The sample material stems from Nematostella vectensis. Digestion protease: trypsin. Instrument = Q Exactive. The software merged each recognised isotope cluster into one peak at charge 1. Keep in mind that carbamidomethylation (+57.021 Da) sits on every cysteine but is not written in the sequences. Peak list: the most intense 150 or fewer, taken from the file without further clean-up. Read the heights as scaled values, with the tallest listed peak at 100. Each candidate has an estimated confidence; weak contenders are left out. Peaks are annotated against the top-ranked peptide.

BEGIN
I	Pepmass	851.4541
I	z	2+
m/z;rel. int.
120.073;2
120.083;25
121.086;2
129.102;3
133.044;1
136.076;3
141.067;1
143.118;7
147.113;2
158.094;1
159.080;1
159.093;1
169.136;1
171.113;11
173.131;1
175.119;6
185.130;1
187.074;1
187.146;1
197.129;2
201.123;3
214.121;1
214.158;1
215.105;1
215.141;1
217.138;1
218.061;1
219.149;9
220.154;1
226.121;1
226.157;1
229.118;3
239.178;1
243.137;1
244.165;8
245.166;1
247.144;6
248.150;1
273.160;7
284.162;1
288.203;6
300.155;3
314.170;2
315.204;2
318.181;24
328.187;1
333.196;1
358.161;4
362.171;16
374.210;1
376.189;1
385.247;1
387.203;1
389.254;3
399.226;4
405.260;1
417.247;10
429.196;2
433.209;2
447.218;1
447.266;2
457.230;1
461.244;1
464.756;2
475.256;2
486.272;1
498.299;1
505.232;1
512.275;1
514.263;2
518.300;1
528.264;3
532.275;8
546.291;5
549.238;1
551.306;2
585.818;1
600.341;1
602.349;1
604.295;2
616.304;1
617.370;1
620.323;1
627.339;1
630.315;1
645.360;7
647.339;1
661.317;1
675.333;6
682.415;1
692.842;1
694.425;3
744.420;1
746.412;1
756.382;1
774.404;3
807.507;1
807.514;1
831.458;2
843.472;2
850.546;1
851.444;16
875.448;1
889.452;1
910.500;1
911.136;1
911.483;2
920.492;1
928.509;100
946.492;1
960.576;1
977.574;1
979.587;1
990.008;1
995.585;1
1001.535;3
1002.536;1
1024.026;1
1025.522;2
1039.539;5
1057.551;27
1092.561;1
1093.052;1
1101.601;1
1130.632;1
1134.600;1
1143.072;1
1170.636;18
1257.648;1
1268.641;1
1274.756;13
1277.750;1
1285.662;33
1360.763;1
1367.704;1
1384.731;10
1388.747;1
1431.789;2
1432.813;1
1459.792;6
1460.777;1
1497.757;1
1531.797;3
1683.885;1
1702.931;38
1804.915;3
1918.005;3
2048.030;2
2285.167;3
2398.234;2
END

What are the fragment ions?
175.119: y(1), 288.203: y(2), 744.420: y(6), 831.458: y(7), 928.509: y(8), 464.756: y(8)++, 585.818: y(10)++, 1384.731: y(12), 1531.797: y(13), 171.113: b(2), 318.181: b(3), 417.247: b(4), 532.275: b(5), 645.360: b(6), 774.404: b(7), 1057.551: b(10), 1170.636: b(11), 1285.662: b(12), 158.094: y(1)-NH3, 910.500: y(8)-H2O, 911.483: y(8)-NH3, 1268.641: y(11)-NH3, 1367.704: y(12)-NH3, 514.263: b(5)-H2O, 756.382: b(7)-H2O, 1039.539: b(10)-H2O, 143.118: a(2), 389.254: a(4), 746.412: a(7), 201.123: int(DL-CO), 215.105: int(VD), 219.149: int(VF-CO), 229.118: int(DL), 247.144: int(VF), 284.162: int(PSV), 328.187: int(VDL), 358.161: int(DLE), 362.171: int(FVD), 457.230: int(VDLE), 475.256: int(FVDL), 120.083: immonium F, 121.086: immonium F isotope, 220.154: int(VF-CO) isotope, 248.150: int(VF) isotope

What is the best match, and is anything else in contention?
AVFVDLEPSVIDEIR
Probability correct: 99%

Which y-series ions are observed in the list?
y1, y2, y6, y7, y8, y10, y12 and y13.

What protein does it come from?
Tubulin alpha chain (NEMVEDRAFT_v1g186216, A7S6A0), residues 50 to 64.